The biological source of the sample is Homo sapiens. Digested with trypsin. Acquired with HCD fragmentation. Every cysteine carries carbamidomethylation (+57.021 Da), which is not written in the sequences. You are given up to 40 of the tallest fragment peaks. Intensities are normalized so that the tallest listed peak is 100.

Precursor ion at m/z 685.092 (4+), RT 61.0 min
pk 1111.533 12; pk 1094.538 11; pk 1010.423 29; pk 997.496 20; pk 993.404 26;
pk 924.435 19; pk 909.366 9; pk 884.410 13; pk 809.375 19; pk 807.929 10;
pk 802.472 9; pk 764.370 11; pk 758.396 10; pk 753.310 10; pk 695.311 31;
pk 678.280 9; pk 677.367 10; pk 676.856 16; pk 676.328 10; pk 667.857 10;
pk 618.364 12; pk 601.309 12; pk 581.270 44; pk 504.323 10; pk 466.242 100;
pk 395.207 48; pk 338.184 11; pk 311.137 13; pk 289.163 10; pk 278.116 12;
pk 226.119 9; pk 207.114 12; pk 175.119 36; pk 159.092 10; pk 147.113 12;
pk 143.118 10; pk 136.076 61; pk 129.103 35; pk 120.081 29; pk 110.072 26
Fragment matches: [(110.072, "immonium H"), (136.076, "immonium Y"), (159.092, "immonium W"), (175.119, "y1"), (338.184, "y2"), (395.207, "y3"), (466.242, "y4"), (504.323, "int. KLYV"), (581.270, "y5"), (667.857, "b12-18^2"), (678.280, "y6-17"), (695.311, "y6"), (753.310, "b7-18"), (758.396, "b13^2"), (807.929, "b14^2"), (884.410, "b8"), (993.404, "y10-17"), (997.496, "b9"), (1010.423, "y10"), (1111.533, "b10")]
Suggested sequence: AWHGM[Oxidation]ATLLNKLYVIGGSNNDAGYR (almost certain, 99%)
PTMs: oxidation on M5 | Calculated monoisotopic mass: 2736.3442 Da | Residues whose order the peaks leave open: A1-L8, K11-Y13, G16-N19